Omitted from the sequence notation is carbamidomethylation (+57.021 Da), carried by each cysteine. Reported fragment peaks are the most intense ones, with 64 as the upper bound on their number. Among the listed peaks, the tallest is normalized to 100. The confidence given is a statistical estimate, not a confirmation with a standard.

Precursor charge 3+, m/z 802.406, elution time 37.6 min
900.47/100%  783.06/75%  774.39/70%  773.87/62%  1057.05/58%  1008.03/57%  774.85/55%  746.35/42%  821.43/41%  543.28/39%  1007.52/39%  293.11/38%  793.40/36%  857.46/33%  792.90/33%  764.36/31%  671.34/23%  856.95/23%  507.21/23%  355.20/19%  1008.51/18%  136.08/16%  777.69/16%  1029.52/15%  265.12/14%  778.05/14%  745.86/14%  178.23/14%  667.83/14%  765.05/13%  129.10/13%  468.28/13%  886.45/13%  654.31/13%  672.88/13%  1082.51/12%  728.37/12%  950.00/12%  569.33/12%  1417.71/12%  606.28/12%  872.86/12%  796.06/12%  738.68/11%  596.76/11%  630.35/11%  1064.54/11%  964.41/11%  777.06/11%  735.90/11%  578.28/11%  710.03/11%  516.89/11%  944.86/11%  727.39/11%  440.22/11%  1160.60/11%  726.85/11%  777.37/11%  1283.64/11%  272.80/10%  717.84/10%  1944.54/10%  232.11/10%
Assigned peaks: y14 2+ at 735.90, y16 2+ +GN at 821.43, y17 2+ +A at 856.95, y18 2+ +S at 900.47, y19 2+ +V at 950.00, y20 2+ +D at 1007.52, y21 2+ +V at 1057.05, b2 +YE at 293.11, b4 +VD at 507.21, b5 +V at 606.28, y14-NH3 2+ at 727.39, a2 at 265.12, a5 at 578.28, Imm-Y at 136.08, y17 2+ iso1 at 857.46, y20 2+ iso1 at 1008.03
Proposed sequence: YEVDVSAGNGAGSVQRVEILEGR
Est. probability: 0.90
Modified residues: none
Monoisotopic mass: 2404.1983 Da
Cleavages seen: 7 of 22
Neutral mass: 2404.196 Da
Residues whose order the peaks leave open: Y1-E2, G8-N9, G10-R23

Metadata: The sample: run type: standard. Fragmentation type: HCD. Origin: chemical peptide synthesis.